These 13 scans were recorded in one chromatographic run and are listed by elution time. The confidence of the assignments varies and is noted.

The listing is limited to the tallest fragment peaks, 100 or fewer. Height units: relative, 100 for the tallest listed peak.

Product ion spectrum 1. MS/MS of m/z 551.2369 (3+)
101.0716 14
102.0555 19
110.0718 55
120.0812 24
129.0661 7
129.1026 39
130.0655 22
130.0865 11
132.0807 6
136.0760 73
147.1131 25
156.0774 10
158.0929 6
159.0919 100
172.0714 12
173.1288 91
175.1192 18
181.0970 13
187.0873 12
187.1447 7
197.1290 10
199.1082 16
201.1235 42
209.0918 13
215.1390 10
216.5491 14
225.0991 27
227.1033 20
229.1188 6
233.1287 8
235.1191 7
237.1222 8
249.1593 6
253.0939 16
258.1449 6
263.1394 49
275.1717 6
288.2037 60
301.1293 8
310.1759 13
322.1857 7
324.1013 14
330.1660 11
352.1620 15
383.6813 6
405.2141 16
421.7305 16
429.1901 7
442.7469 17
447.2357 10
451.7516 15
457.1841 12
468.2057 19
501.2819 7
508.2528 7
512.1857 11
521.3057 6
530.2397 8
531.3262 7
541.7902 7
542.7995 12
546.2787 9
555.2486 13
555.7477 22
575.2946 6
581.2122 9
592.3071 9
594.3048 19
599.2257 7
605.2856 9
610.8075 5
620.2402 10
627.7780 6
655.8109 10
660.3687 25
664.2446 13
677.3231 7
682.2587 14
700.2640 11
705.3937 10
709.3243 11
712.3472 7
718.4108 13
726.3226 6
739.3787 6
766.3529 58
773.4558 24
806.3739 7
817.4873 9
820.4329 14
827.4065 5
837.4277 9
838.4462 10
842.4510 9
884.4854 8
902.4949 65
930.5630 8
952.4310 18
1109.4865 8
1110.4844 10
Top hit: N[Deamidated]HVC[Carbamidomethyl]STWGDFHYK
ID confidence: very high, 98%
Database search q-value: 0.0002
Labelled peaks: W immonium 159.0919; Y immonium 136.0760; y6 766.3529; H immonium 110.0718; y1-18 129.1026; a2 225.0991; y1 147.1131; F immonium 120.0812; y7-17^2+ 468.2057; y4 594.3048; y7 952.4310; b2 253.0939; b3 352.1620; b6-18 682.2587; y2 310.1759; int GDFH 457.1841; y5 709.3243; y1-17 130.0865; y3 447.2357; b5-18 581.2122; b5 599.2257; y6^2+ 383.6813

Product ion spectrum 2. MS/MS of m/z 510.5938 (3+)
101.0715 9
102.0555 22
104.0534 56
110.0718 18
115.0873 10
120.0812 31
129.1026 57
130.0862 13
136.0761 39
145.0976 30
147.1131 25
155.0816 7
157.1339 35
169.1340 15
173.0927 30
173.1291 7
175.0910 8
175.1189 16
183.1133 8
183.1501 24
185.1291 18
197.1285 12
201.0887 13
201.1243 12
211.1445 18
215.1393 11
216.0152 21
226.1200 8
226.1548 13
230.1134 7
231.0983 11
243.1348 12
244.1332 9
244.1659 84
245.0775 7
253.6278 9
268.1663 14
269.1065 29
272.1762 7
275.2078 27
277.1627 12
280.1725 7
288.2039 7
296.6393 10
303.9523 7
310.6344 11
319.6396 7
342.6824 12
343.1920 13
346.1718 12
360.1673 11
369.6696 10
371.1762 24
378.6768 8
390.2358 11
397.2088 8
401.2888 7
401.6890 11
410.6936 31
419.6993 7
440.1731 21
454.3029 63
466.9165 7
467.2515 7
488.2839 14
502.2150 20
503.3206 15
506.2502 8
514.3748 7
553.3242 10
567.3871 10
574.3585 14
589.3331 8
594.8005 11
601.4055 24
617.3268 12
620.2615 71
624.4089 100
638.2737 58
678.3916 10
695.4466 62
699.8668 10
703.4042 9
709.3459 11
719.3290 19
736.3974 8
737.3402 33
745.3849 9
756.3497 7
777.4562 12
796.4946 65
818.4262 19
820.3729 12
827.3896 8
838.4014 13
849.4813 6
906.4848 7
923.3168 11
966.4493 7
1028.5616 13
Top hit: MPLC[Carbamidomethyl]PIDEAIDKK
ID confidence: high, 90%
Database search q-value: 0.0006
Labelled peaks: y1-18 129.1026; M immonium 104.0534; y2 275.2078; y1 147.1131; E immonium 102.0555; b4 502.2150; y7 818.4262; y4 503.3206; y5 574.3585; y1-17 130.0862; y9 1028.5616; y3 390.2358; y10^2+ 594.8005; y12^2+ 699.8668; y6 703.4042; b7 827.3896; y12^3+ isotope 467.2515; y12^3+ 466.9165

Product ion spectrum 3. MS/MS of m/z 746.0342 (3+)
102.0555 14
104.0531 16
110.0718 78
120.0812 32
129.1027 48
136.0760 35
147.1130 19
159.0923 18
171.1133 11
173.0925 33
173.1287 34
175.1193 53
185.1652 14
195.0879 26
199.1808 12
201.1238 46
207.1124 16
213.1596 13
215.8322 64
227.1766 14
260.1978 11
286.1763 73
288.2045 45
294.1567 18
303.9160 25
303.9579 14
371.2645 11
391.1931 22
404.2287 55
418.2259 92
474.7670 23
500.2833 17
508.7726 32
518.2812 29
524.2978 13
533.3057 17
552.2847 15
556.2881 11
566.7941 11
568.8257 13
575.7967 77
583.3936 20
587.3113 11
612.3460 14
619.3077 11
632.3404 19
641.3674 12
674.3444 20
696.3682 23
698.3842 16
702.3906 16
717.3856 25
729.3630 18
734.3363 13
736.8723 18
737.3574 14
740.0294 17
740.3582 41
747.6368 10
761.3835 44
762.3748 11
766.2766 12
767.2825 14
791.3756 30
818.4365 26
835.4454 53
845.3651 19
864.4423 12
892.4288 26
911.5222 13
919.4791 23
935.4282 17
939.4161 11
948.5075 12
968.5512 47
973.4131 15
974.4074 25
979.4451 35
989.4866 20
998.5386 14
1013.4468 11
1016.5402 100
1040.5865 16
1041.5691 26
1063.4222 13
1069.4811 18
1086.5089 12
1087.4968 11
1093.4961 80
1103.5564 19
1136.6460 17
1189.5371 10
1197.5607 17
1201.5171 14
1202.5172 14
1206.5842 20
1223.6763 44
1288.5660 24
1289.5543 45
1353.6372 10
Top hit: IRELEGHISDLQE[Dehydrated]DLDSER
ID confidence: high, 85%
Other candidates: IRELEGHISDLQED[Dehydrated]LDSER - very low, 5%
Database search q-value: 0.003
Labelled peaks for the first candidate: b7^2+ 418.2259; H immonium 110.0718; b10^2+ 575.7967; y1 175.1193; b7 835.4454; prec-17^3+ 740.3582; b9^2+ 518.2812; y11 1288.5660; b8^2+ 474.7670; b12^2+ 696.3682; y3 391.1931; y7 845.3651; b11^2+ 632.3404; y9-17 1069.4811; prec-18^3+ 740.0294; b6 698.3842; y8 973.4131; E immonium 102.0555; y6 734.3363; b5 641.3674; y9 1086.5089; b10-18^2+ 566.7941; y5 619.3077

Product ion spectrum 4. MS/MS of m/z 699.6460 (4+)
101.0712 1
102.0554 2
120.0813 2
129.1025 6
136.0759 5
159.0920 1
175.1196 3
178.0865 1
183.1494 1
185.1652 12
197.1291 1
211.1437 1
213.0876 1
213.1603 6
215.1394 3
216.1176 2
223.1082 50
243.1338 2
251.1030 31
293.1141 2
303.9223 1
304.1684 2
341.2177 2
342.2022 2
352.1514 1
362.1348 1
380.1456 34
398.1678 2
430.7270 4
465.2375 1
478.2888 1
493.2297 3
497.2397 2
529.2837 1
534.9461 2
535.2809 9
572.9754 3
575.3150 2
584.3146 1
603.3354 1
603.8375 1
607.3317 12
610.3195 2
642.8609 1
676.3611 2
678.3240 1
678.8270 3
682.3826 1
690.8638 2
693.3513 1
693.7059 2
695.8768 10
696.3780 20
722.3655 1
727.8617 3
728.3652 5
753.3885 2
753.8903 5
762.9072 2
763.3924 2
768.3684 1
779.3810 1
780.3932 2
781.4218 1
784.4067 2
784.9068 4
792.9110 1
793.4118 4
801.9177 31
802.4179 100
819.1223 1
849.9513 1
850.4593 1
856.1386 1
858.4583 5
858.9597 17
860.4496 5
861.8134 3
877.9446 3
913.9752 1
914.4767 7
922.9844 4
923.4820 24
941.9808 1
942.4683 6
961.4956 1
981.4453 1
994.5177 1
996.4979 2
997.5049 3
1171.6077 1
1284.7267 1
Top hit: VIQLNREELSSLKPILTPSTGAGVGSK picked at isotope +1
ID confidence: low, 40%
Other candidates: VIQLN[Deamidated]REELSSLKPILTPSTGAGVGSK - very low, 35%; VIQ[Deamidated]LNREELSSLKPILTPSTGAGVGSK - very low, 5%
Labelled peaks for the first candidate: a2 185.1652; b2 213.1603; y1-18 129.1025; y10 860.4496; y10^2+ 430.7270; y9 763.3924; y8 676.3611; E immonium 102.0554; b3 341.2177; y7 575.3150; y14 1284.7267; Q immonium 101.0712; y11 961.4956; y12-17^2+ 529.2837; y14^2+ 642.8609

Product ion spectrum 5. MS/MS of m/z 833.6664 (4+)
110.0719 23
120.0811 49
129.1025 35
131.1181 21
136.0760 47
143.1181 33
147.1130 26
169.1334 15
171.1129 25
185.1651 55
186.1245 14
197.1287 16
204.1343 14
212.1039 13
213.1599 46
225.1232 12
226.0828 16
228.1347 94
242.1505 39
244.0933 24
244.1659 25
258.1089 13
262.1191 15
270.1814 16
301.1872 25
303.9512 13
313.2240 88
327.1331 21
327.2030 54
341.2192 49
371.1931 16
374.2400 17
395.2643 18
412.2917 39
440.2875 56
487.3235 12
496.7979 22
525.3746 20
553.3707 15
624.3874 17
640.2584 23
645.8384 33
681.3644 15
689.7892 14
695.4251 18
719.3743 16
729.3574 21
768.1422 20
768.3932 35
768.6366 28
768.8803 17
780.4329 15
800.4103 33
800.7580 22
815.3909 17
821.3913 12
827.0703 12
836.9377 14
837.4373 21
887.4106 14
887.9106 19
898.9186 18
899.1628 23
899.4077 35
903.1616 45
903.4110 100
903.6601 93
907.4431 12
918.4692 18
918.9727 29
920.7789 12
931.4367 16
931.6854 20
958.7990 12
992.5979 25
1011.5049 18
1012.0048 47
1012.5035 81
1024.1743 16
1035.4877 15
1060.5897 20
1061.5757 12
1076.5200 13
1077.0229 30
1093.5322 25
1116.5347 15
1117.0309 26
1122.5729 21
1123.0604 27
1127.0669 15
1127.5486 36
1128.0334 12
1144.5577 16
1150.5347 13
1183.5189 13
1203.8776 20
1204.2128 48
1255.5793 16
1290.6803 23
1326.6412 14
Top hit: LQEQLGN[Deamidated]DVVEKYDYVFPENGLVAYKDGK
ID confidence: moderate, 75%
Other candidates: LQEQ[Deamidated]LGNDVVEKYDYVFPENGLVAYKDGK - very low, 10%
Labelled peaks for the first candidate: F immonium 120.0811; Y immonium 136.0760; b2 242.1505; b8 899.4077; y1-18 129.1025; y12^2+ 645.8384; y1 147.1130; y12 1290.6803; b3 371.1931; y13^2+ 719.3743; y6 681.3644; y7 780.4329; y2 204.1343; y2-18 186.1245; b2-17 225.1232; y24^3+ 907.4431

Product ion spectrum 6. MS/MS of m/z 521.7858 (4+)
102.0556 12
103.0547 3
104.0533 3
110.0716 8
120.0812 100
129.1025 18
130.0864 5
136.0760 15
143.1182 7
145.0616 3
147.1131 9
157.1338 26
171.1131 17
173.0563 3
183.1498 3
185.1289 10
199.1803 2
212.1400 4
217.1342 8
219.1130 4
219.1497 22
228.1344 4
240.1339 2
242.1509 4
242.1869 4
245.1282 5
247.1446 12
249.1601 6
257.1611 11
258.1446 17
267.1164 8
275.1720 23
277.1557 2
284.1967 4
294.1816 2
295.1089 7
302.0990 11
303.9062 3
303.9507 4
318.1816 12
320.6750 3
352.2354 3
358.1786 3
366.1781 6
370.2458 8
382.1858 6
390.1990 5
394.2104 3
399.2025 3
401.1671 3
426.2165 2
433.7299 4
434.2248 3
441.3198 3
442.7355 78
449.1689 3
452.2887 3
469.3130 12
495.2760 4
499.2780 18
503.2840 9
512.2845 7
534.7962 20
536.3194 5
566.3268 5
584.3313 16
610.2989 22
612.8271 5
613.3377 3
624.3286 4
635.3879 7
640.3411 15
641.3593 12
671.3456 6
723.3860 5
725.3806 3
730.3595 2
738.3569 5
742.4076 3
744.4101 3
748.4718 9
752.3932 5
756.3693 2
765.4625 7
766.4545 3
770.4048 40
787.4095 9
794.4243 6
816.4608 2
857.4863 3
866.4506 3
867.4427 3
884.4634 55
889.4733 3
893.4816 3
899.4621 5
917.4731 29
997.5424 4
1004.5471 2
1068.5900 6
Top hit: KLQVN[Deamidated]GEFVALPFHLDQK
ID confidence: moderate, 80%
Labelled peaks: F immonium 120.0812; y7^2+ 442.7355; y7 884.4634; b7 770.4048; b8 917.4731; int AL-28 157.1338; y2 275.1720; int FV-28 219.1497; int PFHLD 610.2989; y9^2+ 534.7962; y1-18 129.1025; y8^2+ 499.2780; y2-17 258.1446; int VA 171.1131; y5 640.3411; b6 641.3593; E immonium 102.0556; int FVA 318.1816; b4 469.3130; int FV 247.1446; y2-18 257.1611; int N[Deamidated]GE 302.0990; int AL 185.1289; y6 787.4095; y4 503.2840; y1 147.1131; H immonium 110.0716; b3 370.2458; int PF-28 217.1342; int VA-28 143.1182; y9 1068.5900; int PFH 382.1858; int HLD 366.1781; b8-18 899.4621; b5-18 566.3268; int PF 245.1282; y1-17 130.0864; b7-18 752.3932; y3 390.1990; int PFHLDQ 738.3569; int LPFH 495.2760; y8 997.5424; int QV 228.1344; int VAL 284.1967; b2 242.1869; y7-18^2+ 433.7299; int LQ 242.1509; int N[Deamidated]GEF 449.1689; int VN[Deamidated]GE 401.1671; a8 889.4733; y7-17 867.4427; b3-18 352.2354; y5^2+ 320.6750; a7 742.4076; a4 441.3198; y7-18 866.4506; int N[Deamidated]G 173.0563; b4-17 452.2887; int N[Deamidated]G-28 145.0616; y7-17^2+ 434.2248; y6^2+ 394.2104

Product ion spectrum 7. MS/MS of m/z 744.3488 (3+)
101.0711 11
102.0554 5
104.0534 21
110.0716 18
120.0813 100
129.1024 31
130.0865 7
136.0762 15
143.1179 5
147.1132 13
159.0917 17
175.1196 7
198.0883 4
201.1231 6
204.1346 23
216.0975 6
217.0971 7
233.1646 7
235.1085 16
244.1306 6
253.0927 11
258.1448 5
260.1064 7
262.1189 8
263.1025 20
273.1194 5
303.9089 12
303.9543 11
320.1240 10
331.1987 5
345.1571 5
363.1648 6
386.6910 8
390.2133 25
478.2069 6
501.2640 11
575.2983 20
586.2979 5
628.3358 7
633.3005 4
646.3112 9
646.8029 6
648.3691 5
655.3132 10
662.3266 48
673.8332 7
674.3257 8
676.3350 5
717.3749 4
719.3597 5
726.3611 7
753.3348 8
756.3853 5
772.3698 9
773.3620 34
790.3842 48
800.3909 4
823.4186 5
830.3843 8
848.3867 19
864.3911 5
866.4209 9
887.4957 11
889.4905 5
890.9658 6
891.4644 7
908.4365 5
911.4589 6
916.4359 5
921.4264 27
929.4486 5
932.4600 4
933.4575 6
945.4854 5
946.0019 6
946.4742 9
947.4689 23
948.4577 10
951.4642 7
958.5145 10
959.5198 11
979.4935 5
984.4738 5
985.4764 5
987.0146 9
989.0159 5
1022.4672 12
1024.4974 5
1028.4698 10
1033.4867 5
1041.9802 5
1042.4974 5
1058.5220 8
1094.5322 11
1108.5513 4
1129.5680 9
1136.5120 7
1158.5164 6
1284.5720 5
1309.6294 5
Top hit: FDGWDKVVFNTMQSGQWGK picked at isotope +1
ID confidence: high, 90%
Labelled peaks: F immonium 120.0813; y6 662.3266; y7 790.3842; y7-17 773.3620; y1-18 129.1024; y8 921.4264; y3 390.2133; y2 204.1346; b8 947.4689; M immonium 104.0534; y5 575.2983; b2 263.1025; b7 848.3867; W immonium 159.0917; a2 235.1085; y1 147.1132; y9 1022.4672; Q immonium 101.0711; b9 1094.5322; b11^2+ 655.3132; b3 320.1240; y7-18 772.3698; b11-18^2+ 646.3112; int FN 262.1189; y7-18^2+ 386.6910; b7-18 830.3843; int MQ 260.1064; y1-17 130.0865; y10 1136.5120; int NT 216.0975; int FNT 363.1648; int DK 244.1306; b11-17^2+ 646.8029; y18-17^2+ 1033.4867; b11 1309.6294; y18^2+ 1041.9802; b8-18 929.4486; y17^2+ 984.4738; int QSG 273.1194; int FNT-18 345.1571; int NT-18 198.0883

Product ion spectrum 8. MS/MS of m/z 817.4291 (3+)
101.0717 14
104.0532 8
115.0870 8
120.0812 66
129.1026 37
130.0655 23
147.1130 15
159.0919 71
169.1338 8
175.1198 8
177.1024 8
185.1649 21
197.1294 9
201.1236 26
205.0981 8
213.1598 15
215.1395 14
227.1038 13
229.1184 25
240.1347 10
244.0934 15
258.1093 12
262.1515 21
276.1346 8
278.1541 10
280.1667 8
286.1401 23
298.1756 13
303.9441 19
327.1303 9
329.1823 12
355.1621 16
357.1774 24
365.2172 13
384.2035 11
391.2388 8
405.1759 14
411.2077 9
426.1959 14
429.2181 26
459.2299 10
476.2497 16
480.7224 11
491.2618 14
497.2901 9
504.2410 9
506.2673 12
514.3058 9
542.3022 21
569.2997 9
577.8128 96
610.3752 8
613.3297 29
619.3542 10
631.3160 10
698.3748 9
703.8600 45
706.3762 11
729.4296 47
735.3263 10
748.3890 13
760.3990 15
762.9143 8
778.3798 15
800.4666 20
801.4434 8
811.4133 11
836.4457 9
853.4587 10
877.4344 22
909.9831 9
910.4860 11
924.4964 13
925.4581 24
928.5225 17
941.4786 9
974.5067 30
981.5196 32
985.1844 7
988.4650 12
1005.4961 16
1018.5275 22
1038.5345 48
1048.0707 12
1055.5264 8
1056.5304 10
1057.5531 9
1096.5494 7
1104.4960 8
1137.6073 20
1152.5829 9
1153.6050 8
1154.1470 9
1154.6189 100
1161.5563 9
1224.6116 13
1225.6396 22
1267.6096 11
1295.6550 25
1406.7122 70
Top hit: no reliable match

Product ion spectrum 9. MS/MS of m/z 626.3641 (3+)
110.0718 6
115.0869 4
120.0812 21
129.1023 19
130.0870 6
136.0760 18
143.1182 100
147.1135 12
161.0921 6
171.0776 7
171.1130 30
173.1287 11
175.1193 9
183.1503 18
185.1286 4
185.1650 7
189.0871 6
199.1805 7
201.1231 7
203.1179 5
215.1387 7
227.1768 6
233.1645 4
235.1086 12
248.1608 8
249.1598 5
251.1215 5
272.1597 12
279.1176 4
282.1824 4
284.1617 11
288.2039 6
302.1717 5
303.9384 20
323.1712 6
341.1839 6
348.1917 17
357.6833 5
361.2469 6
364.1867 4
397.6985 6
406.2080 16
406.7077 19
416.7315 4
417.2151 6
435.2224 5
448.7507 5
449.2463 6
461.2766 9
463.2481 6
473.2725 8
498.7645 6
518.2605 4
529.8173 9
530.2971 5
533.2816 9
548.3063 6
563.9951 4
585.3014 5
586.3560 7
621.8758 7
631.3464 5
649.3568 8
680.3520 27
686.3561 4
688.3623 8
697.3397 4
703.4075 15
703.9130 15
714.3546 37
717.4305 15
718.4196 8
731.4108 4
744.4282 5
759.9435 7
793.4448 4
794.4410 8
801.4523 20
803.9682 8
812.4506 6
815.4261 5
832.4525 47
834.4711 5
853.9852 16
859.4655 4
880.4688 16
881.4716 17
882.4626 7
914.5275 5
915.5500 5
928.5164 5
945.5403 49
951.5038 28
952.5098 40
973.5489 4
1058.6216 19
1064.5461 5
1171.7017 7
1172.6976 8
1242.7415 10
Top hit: GLTSLYALILN[Deamidated]NNKLTK
ID confidence: low, 45%
Other candidates: GLTSLYALILNNN[Deamidated]KLTK - very low, 30%; GLTSLYALILNN[Deamidated]NKLTK - very low, 20%
Labelled peaks for the first candidate: a2 143.1182; y8 945.5403; y7 832.4525; b2 171.1130; b8-18 801.4523; y1-18 129.1023; y9 1058.6216; Y immonium 136.0760; int LYA 348.1917; y15^2+ 853.9852; y12^2+ isotope 703.9130; y6 717.4305; y12^2+ 703.4075; b3 272.1597; y1 147.1135; int YA 235.1086; int LTS-18 284.1617; int SL-28 173.1287; y11 1242.7415; y9^2+ 529.8173; int LYAL 461.2766; b7-18 688.3623; y8^2+ 473.2725; y2 248.1608; y10 isotope 1172.6976; int TS-18 171.0776; y11^2+ 621.8758; y10 1171.7017; int SL 201.1231; y10^2+ 586.3560; int LT 215.1387; int LI-28 199.1805; y13^2+ 759.9435; int TS-28 161.0921; int TS 189.0871; y3 361.2469; int LI 227.1768; b4-18 341.1839; y1-17 130.0870; int SLYA 435.2224; int LTS 302.1717; y8-17 928.5164; y7-17 815.4261; b9-18 914.5275; int SLY 364.1867; y7^2+ 416.7315; int AL 185.1286

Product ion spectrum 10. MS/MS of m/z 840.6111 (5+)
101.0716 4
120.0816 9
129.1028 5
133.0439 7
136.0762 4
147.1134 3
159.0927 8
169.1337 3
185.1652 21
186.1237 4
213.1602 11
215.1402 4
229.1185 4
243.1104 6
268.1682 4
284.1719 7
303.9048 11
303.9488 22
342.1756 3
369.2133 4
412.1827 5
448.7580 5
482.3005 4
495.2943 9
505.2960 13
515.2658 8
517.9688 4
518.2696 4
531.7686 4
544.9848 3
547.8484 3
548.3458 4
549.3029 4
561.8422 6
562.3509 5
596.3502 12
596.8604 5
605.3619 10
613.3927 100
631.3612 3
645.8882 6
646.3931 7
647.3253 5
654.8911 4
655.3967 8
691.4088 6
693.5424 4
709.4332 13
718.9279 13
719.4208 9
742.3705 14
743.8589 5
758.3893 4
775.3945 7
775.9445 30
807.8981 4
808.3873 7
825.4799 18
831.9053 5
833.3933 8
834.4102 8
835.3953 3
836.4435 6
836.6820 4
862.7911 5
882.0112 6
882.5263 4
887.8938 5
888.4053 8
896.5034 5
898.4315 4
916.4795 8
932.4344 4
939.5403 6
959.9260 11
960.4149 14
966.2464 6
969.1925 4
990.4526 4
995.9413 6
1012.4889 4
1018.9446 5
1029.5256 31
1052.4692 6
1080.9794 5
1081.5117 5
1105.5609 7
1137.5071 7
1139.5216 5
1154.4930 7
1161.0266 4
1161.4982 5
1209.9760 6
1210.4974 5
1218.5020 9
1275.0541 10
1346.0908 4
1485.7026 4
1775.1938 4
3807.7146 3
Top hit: RKGAWPSILLSVQNVIDC[Carbamidomethyl]GNAGSC[Carbamidomethyl]EGGNDLPVWEYAHK picked at isotope +1
ID confidence: very high, 98%
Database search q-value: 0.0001
Labelled peaks: y8 1029.5256; b14^2+ 775.9445; b15^2+ 825.4799; b13^2+ 718.9279; b9^2+ 505.2960; b11-18^2+ 596.3502; y17^2+ 959.9260; b11^2+ 605.3619; y23^2+ 1275.0541; y22^2+ 1218.5020; y8^2+ 515.2658; W immonium 159.0927; y6 833.3933; b12^2+ isotope 655.3967; y2 284.1719; b12-18^2+ isotope 646.3931; C(cam) immonium 133.0439; y19^2+ 1052.4692; y22-17^2+ 1209.9760; b12-18^2+ 645.8882; b10^2+ 561.8422; int GNA 243.1104; b16^2+ 882.0112; b17^2+ 939.5403; y15^2+ 887.8938; b8^2+ 448.7580; y1-18 129.1028; y5 647.3253; y20^2+ 1080.9794; b8 896.5034; y8-17 1012.4889; b12^2+ 654.8911; y13 1485.7026; Y immonium 136.0762; Q immonium 101.0716; y4 518.2696; int VQN 342.1756; y1 147.1134

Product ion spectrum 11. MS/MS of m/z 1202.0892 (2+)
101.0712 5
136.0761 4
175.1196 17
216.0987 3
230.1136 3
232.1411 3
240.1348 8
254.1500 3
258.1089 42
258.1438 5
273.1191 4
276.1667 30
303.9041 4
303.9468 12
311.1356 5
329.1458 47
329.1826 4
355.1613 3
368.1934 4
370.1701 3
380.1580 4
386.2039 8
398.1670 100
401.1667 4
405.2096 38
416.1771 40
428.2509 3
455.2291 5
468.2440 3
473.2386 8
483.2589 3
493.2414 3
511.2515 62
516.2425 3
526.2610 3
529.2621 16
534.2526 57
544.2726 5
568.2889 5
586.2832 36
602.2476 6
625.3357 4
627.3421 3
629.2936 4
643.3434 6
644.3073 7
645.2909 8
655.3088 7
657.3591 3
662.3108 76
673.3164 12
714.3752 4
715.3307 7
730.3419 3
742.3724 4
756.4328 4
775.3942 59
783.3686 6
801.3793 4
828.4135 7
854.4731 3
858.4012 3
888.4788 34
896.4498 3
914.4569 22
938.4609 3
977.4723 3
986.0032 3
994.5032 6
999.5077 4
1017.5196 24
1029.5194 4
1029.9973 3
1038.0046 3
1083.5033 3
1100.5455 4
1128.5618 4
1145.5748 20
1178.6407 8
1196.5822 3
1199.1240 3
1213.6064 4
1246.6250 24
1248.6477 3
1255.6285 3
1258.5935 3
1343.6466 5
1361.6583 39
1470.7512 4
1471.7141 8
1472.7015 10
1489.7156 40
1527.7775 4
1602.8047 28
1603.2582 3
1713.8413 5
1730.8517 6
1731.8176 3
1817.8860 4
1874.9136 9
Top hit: [Carbamyl]-DVASLGSQLQDTQELLQEETR
ID confidence: high, 90%
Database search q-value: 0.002
Labelled peaks: b4-18 398.1670; y5 662.3108; b5-18 511.2515; y6 775.3942; y4 534.2526; b3 329.1458; b2 258.1089; b4 416.1771; y12 1489.7156; y11 1361.6583; y3 405.2096; b6 586.2832; y7 888.4788; y2 276.1667; y13 1602.8047; y8 1017.5196; y10 1246.6250; b9 914.4569; y9 1145.5748; y1 175.1196; b5 529.2621; b7 673.3164; y12-17 1472.7015; y16 1874.9136; int LGSQ 386.2039; int VAS-18 240.1348; y12-18 1471.7141; y5-17 645.2909; b7-18 655.3088; y5-18 644.3073; b8-18 783.3686; y17^2+ 994.5032; y14 1730.8517; y14-17 1713.8413; int VAS 258.1438; y11-18 1343.6466; b3-18 311.1356; Q immonium 101.0712; b8 801.3793; y8-18 999.5077; int GSQ 273.1191; y15 1817.8860; y9-17 1128.5618; int SQL 329.1826; b9-18 896.4498; b12 1258.5935; int SQ 216.0987; y4-18 516.2425; a2 230.1136

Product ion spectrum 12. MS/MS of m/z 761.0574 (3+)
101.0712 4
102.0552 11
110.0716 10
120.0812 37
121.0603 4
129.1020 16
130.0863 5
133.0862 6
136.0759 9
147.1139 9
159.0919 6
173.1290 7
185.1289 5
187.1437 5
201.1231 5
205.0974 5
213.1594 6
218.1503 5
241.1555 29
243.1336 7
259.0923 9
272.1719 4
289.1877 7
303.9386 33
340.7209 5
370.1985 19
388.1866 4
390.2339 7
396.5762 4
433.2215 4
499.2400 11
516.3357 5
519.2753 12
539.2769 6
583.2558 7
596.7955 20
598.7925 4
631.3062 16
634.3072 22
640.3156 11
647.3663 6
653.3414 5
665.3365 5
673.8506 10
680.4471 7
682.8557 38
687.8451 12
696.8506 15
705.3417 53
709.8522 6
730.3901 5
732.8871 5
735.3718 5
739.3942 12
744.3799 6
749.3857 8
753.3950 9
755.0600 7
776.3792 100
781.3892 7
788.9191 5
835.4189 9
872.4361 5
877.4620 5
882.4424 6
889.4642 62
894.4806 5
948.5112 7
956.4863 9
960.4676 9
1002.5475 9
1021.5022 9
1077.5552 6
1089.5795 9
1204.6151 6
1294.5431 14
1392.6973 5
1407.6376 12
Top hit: [Formyl]-VLEELHKAEDSLLAADETAAK
ID confidence: moderate, 80%
Labelled peaks: y8 776.3792; y9 889.4642; y7 705.3417; b2 241.1555; y6 634.3072; b10^2+ 596.7955; b3 370.1985; b11-18^2+ 631.3062; y1-18 129.1020; b12^2+ 696.8506; b12-18^2+ 687.8451; y5 519.2753; E immonium 102.0552; b11^2+ 640.3156; b4 499.2400; H immonium 110.0716; y1 147.1139; y18^2+ 956.4863; y11 1089.5795; int EE 259.0923; y10 1002.5475; y16^2+ 835.4189; b13^2+ 753.3950; b6 749.3857; y4 390.2339; b8 948.5112; int LE 243.1336; y3 289.1877; prec-18^3+ 755.0600; b9 1077.5552; y12 1204.6151; a2 213.1594; b13-18^2+ 744.3799; b9^2+ 539.2769; b7 877.4620; y2-17 201.1231; b12 1392.6973; int LA 185.1289; b14^2+ 788.9191; y1-17 130.0863; y9-17 872.4361; y2 218.1503

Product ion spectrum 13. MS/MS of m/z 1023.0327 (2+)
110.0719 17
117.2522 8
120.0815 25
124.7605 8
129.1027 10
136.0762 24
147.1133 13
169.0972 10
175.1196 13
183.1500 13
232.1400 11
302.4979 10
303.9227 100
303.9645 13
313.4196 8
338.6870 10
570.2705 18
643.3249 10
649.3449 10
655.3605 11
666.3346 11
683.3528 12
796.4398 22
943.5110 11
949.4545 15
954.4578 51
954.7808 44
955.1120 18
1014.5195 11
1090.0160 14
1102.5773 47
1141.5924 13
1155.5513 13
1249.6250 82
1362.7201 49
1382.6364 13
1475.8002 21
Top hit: C[Pyro-carbamidomethyl]KGQLLIFGATNWDLIGR
ID confidence: very low, 35%
Labelled peaks: y11 1249.6250; y12 1362.7201; y10 1102.5773; F immonium 120.0815; b7 796.4398; y13 1475.8002; b5 570.2705; y1 175.1196; b6 683.3528; b8 943.5110; y2 232.1400; prec-17^2+ 1014.5195; b6-17 666.3346; a6 655.3605

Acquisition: Taxonomy: Mus musculus. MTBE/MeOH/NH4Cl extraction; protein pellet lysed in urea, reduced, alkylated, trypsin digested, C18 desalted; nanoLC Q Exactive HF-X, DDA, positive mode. Experimental condition: genotype: wild type; health: healthy. Proteolytic enzyme: trypsin. The mass spectrometer used was Q Exactive HF-X, with HCD as the fragmentation method.